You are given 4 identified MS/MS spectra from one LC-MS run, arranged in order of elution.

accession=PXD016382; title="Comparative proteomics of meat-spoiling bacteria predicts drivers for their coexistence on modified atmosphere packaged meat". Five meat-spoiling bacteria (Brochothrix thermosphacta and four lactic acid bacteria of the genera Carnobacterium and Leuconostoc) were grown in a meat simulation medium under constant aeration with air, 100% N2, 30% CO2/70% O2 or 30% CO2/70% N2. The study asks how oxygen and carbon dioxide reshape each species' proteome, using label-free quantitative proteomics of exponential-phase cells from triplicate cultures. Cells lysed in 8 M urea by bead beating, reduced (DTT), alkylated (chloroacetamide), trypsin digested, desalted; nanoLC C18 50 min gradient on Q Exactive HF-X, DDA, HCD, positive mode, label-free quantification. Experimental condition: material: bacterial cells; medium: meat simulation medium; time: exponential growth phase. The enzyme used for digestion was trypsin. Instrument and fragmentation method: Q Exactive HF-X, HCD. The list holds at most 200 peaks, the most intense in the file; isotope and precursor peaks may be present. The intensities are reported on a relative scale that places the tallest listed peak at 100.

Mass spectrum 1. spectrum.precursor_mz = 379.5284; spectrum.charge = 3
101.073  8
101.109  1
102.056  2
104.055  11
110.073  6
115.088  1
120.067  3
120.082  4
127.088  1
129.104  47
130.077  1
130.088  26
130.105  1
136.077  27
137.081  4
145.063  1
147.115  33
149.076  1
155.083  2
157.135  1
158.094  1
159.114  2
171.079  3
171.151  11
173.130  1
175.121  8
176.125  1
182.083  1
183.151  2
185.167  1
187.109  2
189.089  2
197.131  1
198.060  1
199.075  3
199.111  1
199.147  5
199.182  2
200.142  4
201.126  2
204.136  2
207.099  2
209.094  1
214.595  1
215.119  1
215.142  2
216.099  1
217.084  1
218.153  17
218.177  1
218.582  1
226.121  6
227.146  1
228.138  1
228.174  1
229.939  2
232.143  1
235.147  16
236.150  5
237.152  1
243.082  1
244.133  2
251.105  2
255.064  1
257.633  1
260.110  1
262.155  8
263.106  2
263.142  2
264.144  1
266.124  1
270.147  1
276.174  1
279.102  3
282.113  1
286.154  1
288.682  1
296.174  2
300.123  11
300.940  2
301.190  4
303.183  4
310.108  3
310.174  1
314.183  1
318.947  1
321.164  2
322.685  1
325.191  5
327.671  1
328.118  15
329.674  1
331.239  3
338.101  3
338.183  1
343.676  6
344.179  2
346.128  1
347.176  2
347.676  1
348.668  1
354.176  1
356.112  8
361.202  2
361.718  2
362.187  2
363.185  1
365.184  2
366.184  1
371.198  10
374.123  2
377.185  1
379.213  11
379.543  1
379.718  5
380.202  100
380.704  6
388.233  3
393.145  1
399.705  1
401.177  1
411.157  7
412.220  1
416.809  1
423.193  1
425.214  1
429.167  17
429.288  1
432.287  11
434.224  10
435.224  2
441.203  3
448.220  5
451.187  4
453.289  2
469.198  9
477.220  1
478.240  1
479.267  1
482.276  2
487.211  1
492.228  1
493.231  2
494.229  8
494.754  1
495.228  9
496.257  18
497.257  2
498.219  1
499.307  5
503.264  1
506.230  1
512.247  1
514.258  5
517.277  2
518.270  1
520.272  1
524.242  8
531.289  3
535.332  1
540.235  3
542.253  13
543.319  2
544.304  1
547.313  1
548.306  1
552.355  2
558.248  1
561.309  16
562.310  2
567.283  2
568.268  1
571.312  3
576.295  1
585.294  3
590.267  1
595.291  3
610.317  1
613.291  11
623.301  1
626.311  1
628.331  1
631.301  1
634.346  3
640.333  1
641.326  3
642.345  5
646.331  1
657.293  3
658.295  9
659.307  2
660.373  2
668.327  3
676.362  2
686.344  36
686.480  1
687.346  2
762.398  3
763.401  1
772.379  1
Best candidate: MDKQSLMQR
Reliability: 90%
Fragment matches: {"101.073": "imm Q", "101.109": "imm K", "104.055": "imm M", "158.094": "y1-17", "175.121": "y1", "176.125": "y1 M+1", "286.154": "y2-17", "303.183": "y2", "347.176": "a3", "434.224": "y3", "435.224": "y3 M+1", "494.754": "y8-17^2", "503.264": "y8^2", "547.313": "y4", "590.267": "b5", "634.346": "y5", "762.398": "y6", "763.401": "y6 M+1"}
Probable co-eluting peptide: VVIADSR (2+), giving b2 199.147, y2 262.155, y3 377.185, y4 448.220, y5 561.309, y6 660.373

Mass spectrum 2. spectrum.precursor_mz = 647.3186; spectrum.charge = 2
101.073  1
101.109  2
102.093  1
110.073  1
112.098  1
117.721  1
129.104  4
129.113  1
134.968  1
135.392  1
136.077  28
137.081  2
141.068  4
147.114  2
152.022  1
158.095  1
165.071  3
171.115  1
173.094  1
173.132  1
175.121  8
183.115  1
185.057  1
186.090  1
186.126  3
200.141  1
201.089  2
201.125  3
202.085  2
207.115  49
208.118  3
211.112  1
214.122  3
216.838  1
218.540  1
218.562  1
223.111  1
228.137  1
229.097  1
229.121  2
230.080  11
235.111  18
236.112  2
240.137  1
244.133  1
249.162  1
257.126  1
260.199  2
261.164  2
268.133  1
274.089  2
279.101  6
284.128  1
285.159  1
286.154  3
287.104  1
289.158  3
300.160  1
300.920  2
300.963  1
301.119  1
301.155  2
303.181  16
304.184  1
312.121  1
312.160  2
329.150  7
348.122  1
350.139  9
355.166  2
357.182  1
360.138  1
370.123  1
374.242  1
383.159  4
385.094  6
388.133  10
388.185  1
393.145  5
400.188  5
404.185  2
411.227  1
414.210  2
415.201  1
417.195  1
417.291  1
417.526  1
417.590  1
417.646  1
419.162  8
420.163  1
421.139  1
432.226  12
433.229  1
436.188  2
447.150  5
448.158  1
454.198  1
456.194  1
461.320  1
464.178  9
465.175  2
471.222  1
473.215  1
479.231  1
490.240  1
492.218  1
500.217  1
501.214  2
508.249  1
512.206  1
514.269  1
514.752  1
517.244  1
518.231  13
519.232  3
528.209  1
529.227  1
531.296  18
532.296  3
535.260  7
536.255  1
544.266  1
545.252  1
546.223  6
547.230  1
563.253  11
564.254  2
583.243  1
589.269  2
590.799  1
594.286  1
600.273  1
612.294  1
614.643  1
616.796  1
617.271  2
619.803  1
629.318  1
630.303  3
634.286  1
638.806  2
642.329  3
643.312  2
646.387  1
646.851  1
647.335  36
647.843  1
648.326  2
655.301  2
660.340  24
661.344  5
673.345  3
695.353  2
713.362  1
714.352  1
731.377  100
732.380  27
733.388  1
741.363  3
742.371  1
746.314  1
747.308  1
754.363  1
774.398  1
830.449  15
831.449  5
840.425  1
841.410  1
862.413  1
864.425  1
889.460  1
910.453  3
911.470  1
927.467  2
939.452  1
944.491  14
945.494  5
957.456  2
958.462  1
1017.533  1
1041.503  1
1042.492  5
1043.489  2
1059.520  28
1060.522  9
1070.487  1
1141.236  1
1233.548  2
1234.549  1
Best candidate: AYDNVAEVEQR
Reliability: 99%
Fragment matches: {"101.073": "imm Q", "136.077": "imm Y", "137.081": "imm Y M+1", "158.095": "y1-17", "171.115": "internal VA", "173.094": "internal AE-28", "175.121": "y1", "186.126": "internal NV-28", "201.089": "internal AE", "201.125": "internal EV-28", "202.085": "internal DN-28", "207.115": "a2", "208.118": "a2 M+1", "211.112": "internal EV-18", "214.122": "internal NV", "229.121": "internal EV", "230.080": "internal DN", "235.111": "b2", "236.112": "b2 M+1", "279.101": "internal YD", "285.159": "internal NVA", "286.154": "y2-17", "300.160": "internal VAE", "303.181": "y2", "304.184": "y2 M+1", "329.150": "internal DNV", "350.139": "b3", "357.182": "internal VEQ", "393.145": "internal YDN", "400.188": "internal DNVA", "414.210": "y3-18", "415.201": "y3-17", "432.226": "y3", "433.229": "y3 M+1", "436.188": "a4", "464.178": "b4", "492.218": "internal YDNV", "514.269": "y4-17", "531.296": "y4", "532.296": "y4 M+1", "535.260": "a5", "546.223": "b5-17", "547.230": "b5-17 M+1", "563.253": "b5", "564.254": "b5 M+1", "634.286": "b6", "638.806": "precursor-17^2", "642.329": "y5-18", "643.312": "y5-17", "660.340": "y5", "661.344": "y5 M+1", "713.362": "y6-18", "714.352": "y6-17", "731.377": "y6", "732.380": "y6 M+1", "733.388": "y6 M+2", "746.314": "b7-17", "830.449": "y7", "831.449": "y7 M+1", "862.413": "b8", "927.467": "y8-17", "944.491": "y8", "945.494": "y8 M+1", "1041.503": "y9-18", "1042.492": "y9-17", "1043.489": "y9-17 M+1", "1059.520": "y9", "1060.522": "y9 M+1"}

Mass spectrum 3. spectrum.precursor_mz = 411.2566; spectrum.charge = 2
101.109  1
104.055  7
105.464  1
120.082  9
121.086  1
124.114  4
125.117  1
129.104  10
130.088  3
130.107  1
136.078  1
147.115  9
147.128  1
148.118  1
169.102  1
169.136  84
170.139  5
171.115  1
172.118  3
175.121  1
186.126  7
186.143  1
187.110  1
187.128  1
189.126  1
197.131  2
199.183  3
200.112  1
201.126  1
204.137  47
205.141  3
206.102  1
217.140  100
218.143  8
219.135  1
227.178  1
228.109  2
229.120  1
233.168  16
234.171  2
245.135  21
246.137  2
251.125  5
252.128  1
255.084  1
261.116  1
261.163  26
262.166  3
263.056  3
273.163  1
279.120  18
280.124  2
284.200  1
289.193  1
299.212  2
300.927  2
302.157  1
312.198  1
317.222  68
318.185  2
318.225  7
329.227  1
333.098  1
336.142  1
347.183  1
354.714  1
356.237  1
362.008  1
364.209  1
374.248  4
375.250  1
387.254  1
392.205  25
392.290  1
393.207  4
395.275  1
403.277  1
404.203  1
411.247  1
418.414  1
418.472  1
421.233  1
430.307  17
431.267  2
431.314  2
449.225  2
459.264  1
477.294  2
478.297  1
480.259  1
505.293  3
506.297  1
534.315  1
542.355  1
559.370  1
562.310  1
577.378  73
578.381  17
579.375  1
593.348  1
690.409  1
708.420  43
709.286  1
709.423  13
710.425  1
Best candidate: IMFIIGK
Reliability: 99%
Fragment matches: {"101.109": "imm K", "104.055": "imm M", "120.082": "imm F", "121.086": "imm F M+1", "129.104": "y1-18", "130.088": "y1-17", "130.107": "y1-18 M+1", "147.115": "y1", "148.118": "y1 M+1", "171.115": "internal IG", "186.126": "y2-18", "187.110": "y2-17", "187.128": "y2-18 M+1", "199.183": "internal II-28", "204.137": "y2", "205.141": "y2 M+1", "217.140": "a2", "218.143": "a2 M+1", "227.178": "internal II", "233.168": "internal FI-28", "234.171": "internal FI-28 M+1", "245.135": "b2", "246.137": "b2 M+1", "251.125": "internal MF-28", "252.128": "internal MF-28 M+1", "261.163": "internal FI", "262.166": "internal FI M+1", "279.120": "internal MF", "280.124": "internal MF M+1", "284.200": "internal IIG", "289.193": "y5^2", "299.212": "y3-18", "317.222": "y3", "318.225": "y3 M+1", "354.714": "y6^2", "364.209": "a3", "374.248": "internal FII", "375.250": "internal FII M+1", "392.205": "b3", "393.207": "b3 M+1", "430.307": "y4", "431.267": "internal FIIG", "431.314": "y4 M+1", "477.294": "a4", "478.297": "a4 M+1", "505.293": "b4", "506.297": "b4 M+1", "577.378": "y5", "578.381": "y5 M+1", "708.420": "y6", "709.423": "y6 M+1", "710.425": "y6 M+2"}

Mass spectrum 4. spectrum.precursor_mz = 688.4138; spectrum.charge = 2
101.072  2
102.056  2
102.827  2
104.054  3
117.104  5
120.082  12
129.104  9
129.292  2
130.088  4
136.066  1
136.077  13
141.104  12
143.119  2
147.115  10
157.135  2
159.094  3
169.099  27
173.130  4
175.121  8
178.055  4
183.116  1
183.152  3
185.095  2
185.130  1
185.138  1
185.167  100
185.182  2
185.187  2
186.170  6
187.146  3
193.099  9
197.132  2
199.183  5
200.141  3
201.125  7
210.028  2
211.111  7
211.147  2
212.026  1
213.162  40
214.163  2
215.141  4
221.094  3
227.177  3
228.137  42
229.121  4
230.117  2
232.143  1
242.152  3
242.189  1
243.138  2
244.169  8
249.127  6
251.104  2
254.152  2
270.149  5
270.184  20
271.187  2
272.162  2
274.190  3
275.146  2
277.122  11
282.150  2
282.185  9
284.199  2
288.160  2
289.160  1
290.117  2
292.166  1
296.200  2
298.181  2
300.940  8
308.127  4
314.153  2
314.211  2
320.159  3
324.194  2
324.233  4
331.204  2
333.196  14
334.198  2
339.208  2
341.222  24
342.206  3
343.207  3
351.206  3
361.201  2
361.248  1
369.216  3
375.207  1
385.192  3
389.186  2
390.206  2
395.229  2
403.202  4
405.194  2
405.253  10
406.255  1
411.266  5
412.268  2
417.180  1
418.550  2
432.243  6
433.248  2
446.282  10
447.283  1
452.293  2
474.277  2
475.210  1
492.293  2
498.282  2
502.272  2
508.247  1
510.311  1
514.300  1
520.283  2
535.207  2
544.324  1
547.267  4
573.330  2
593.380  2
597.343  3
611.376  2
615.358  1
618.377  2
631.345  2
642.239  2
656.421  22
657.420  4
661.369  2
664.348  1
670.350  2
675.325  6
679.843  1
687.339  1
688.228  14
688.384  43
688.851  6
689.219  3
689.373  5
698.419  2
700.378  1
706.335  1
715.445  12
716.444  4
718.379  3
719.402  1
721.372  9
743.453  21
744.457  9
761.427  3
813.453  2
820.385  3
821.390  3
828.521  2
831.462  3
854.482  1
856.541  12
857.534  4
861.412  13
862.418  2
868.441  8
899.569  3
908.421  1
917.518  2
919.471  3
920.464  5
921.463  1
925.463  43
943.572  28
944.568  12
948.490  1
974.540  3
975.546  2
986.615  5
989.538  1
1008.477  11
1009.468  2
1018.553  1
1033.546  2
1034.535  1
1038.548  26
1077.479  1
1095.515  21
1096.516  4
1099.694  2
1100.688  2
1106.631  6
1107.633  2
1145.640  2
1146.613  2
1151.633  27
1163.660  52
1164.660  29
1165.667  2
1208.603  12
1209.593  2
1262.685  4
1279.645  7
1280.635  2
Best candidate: LVGYSISPILWK
Reliability: 99%
Fragment matches: {"129.104": "y1-18", "130.088": "y1-17", "136.077": "imm Y", "147.115": "y1", "159.094": "imm W", "185.167": "a2", "186.170": "a2 M+1", "213.162": "b2", "214.163": "b2 M+1", "242.189": "a3", "270.149": "internal SIS-18", "270.184": "b3", "271.187": "b3 M+1", "288.160": "internal SIS", "290.117": "internal GYS-18", "298.181": "internal ISP", "308.127": "internal GYS", "324.233": "internal PIL", "333.196": "y2", "334.198": "y2 M+1", "411.266": "internal ISPI", "412.268": "internal ISPI M+1", "446.282": "y3", "447.283": "y3 M+1", "502.272": "b5-18", "510.311": "internal PILW", "520.283": "b5", "573.330": "y10-18^2", "615.358": "b6-18", "656.421": "y5", "657.420": "y5 M+1", "743.453": "y6", "744.457": "y6 M+1", "856.541": "y7", "943.572": "y8", "944.568": "y8 M+1", "1106.631": "y9", "1107.633": "y9 M+1", "1145.640": "y10-18", "1163.660": "y10", "1164.660": "y10 M+1", "1165.667": "y10 M+2"}
Probable co-eluting peptide: FELSALPSGILTK (2+), giving b2 277.122, y3 361.248, b3 390.206, y7 715.445, y9 899.569